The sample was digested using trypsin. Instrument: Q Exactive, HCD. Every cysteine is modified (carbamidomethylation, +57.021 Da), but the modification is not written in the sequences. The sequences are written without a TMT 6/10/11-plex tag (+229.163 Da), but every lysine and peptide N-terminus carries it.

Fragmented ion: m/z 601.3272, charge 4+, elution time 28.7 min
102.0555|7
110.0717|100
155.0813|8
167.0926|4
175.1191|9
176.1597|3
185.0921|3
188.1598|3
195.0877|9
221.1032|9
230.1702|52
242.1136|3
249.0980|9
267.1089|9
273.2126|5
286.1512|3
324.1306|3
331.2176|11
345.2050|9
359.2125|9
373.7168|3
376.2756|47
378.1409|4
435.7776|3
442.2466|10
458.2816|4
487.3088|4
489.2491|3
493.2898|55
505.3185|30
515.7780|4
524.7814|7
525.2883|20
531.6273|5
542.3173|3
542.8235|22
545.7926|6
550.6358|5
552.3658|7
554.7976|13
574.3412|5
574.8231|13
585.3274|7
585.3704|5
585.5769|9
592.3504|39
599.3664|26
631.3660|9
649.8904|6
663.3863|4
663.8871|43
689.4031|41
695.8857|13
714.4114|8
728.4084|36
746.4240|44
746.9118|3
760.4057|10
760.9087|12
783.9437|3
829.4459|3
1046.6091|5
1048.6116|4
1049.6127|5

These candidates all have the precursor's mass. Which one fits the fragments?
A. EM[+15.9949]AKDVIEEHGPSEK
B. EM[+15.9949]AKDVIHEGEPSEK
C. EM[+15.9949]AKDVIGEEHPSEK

Candidate A: EM[+15.9949]AKDVIEEHGPSEK. Matches among the b and y ions: 14 for A, 9 for B and 9 for C.

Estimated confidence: high, 99%
Peak identities: y1 = 376.2756, y2 = 505.3185, y3 = 592.3504, y4 = 689.4031, y4(2+) = 345.2050, y5 = 746.4240, y5(2+) = 373.7168, y6(2+) = 442.2466, b1 = 359.2125, b5(2+) = 525.2883, b6(2+) = 574.8231, b7(2+) = 631.3660, b8(2+) = 695.8857, b9(2+) = 760.4057, y2-18 = 487.3088, y3-18 = 574.3412, y5-18 = 728.4084, a1 = 331.2176, parent-64(4+) = 585.3274, internal-GP = 155.0813, internal-HG-28 = 167.0926, internal-PS = 185.0921, internal-HG = 195.0877, internal-GPS = 242.1136, internal-EH-18 = 249.0980, internal-EH = 267.1089, internal-EHG = 324.1306, E immonium = 102.0555, H immonium = 110.0717, whole tag = 230.1702, parent-64(4+) isotope = 585.5769, b9(2+) isotope = 760.9087